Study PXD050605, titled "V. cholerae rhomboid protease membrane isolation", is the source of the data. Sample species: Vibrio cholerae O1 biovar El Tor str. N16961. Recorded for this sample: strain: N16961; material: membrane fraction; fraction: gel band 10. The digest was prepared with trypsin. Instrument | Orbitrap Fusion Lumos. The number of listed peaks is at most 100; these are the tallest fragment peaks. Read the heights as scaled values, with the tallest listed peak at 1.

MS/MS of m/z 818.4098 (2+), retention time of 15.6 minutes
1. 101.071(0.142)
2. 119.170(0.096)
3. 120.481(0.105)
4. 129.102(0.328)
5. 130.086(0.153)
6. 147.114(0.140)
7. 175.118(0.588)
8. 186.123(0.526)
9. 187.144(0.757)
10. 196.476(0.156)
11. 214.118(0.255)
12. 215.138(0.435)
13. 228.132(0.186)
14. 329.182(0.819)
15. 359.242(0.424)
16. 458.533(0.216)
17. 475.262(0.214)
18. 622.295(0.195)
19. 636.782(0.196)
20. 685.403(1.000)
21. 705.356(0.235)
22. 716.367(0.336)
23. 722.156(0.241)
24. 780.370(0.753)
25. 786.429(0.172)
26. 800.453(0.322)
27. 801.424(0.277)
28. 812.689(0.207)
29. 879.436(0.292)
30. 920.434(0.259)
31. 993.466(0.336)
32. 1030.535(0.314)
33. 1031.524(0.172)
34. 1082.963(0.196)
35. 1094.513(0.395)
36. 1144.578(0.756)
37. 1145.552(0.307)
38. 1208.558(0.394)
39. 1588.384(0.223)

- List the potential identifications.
    TINVNTNVSAM(+15.99)TAQR (prob. 99%)

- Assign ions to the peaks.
  175.118 [y1+] | 475.262 [y4+] | 622.295 [y5+] | 780.370 [y7+] | 879.436 [y8+] | 993.466 [y9+] | 1094.513 [y10+] | 1208.558 [y11+] | 215.138 [b2+] | 329.182 [b3+] | 716.367 [y7-CH4SO+] | 187.144 [a2+] | 101.071 [Q immonium]

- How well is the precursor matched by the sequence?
  +0.3 ppm, based on a calculated m/z of 818.4096.